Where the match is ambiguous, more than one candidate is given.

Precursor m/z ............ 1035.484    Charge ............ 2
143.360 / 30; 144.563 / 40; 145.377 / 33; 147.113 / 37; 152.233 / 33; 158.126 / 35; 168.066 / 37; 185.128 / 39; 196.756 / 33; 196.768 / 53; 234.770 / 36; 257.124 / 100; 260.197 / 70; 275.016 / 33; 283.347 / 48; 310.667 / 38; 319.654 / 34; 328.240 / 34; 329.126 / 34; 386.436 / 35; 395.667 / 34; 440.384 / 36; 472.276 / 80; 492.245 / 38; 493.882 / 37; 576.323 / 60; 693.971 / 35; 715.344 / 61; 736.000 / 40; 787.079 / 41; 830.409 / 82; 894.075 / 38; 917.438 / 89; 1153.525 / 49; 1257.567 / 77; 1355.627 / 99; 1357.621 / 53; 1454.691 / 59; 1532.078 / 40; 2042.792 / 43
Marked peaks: 147.113 -> y1 +K; 260.197 -> y2 +L; 472.276 -> y4 +PD; 830.409 -> y7 +PC[Carbamidomethyl]T; 917.438 -> y8 +S; 1355.627 -> y12; 1454.691 -> y13 +V; 257.124 -> b3 +AGQ; 715.344 -> b7; 1153.525 -> b11
Best candidate: AGQIDMVVSDHSPC[Carbamidomethyl]TPDLK
P(correct): 0.90
Lower-ranked matches: none close
Mods: carbamidomethylation on C14
Explained intensity: 38%
From protein: allantoinase (zgc:103559, A0A8P4GI96)
Residues: 305-323
Taxon: Dicentrarchus labrax
Observed mass: 2068.953 Da

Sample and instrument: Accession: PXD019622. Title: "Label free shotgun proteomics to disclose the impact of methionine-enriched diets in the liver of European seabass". The specimen is from Dicentrarchus labrax. Experimental condition: material: liver; time: 85 days of feeding. Proteolytic enzyme: trypsin. The instrument was Q Exactive.